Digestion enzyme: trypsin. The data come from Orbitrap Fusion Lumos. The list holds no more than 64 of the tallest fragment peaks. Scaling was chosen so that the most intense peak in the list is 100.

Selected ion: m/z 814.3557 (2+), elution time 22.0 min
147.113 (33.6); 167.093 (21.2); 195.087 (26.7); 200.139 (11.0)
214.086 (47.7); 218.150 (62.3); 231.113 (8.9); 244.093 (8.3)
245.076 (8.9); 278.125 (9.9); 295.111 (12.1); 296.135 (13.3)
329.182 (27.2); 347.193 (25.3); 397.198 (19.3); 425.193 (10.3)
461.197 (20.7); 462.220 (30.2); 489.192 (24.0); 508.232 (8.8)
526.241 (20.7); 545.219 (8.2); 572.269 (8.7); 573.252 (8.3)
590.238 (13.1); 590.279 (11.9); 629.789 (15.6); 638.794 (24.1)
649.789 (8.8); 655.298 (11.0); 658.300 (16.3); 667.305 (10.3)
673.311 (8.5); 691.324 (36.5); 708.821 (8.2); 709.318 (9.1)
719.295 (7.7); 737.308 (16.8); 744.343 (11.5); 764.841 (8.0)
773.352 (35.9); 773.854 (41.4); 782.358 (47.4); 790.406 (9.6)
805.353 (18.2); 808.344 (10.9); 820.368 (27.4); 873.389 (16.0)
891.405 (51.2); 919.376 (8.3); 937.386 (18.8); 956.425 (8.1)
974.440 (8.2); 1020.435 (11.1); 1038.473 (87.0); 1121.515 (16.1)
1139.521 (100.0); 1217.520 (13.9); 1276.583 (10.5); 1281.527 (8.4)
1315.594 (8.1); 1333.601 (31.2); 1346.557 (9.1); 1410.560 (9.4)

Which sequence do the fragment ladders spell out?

The precursor ion (m/z 814.3557, charge 2+) has a neutral mass of 1626.697 Da.

From a start of water plus a proton (19.018), the y ions read from the C-terminal end:
y1 147.113: +128.095 = K
y2 218.150: +71.037 = A
y3 347.193: +129.043 = E
y4 462.220: +115.027 = D
y5 590.279: +128.059 = Q
y6 691.324: +101.045 = T
y7 820.368: +129.044 = E
y8 891.405: +71.037 = A
y9 1038.473: +147.068 = F
y10 1139.521: +101.048 = T
y11 1276.583: +137.062 = H
y12 1333.601: +57.018 = G
Difference between MH+ and the last y ion: 294.10 = a gap that could be F + M(+15.99), or M + Y

From the N-terminus, the b series, with one proton (1.007) as its origin:
b2 295.111: +294.104 = a gap that could be F + M(+15.99), or M + Y
b4 489.192: +194.081 = a gap that could be G + H
b5 590.238: +101.046 = T
b6 737.308: +147.070 = F
b7 808.344: +71.036 = A
b8 937.386: +129.042 = E
b(n) 1281.527: +344.141 = a stretch that the mass alone does not identify
b(n) 1410.560: +129.033 = E
From the last b ion to the whole peptide (MH+ - H2O): 199.13 = a gap that could be A + K

Partial sequence: <294.104>GHTFAETQDEAK.

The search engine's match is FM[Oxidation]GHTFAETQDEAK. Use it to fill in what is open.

294.104: FM[Oxidation], 294.104 by calculation
Calculated mass 1626.698 Da; observed 1626.697 Da.

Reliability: 0.99
Peak identities: y10 = 1139.52; y9 = 1038.47; y2 = 218.15; y8 = 891.41; parent-CH4SO++ = 782.36; y6 = 691.32; y1 = 147.11; y12 = 1333.60; y4 = 462.22; y7 = 820.37; y3-H2O = 329.18; int(GH) = 195.09; y3 = 347.19; y11++ = 638.79; b4 = 489.19; int(GH-CO) = 167.09; a4 = 461.20; b5-CH4SO = 526.24; b8 = 937.39; parent-H2O++ = 805.35; b6 = 737.31; y12-H2O++ = 658.30; y10-H2O = 1121.52; y8-H2O = 873.39; y11-H2O++ = 629.79; b11-CH4SO = 1217.52; int(GHT) = 296.14; b5 = 590.24; b2 = 295.11; y5 = 590.28; b7-CH4SO = 744.34; y2-H2O = 200.14; b7 = 808.34; y11 = 1276.58; b4-CH4SO = 425.19; y12++ = 667.31; int(GHT-H2O) = 278.13; b12 = 1410.56; b12-CH4SO = 1346.56; int(DE) = 245.08; b2-CH4SO = 231.11; y5-H2O = 572.27; y6-H2O = 673.31; b11 = 1281.53; y5-NH3 = 573.25; b8-H2O = 919.38; int(QD) = 244.09; b9-CH4SO = 974.44; y12-H2O = 1315.59; b6-H2O = 719.30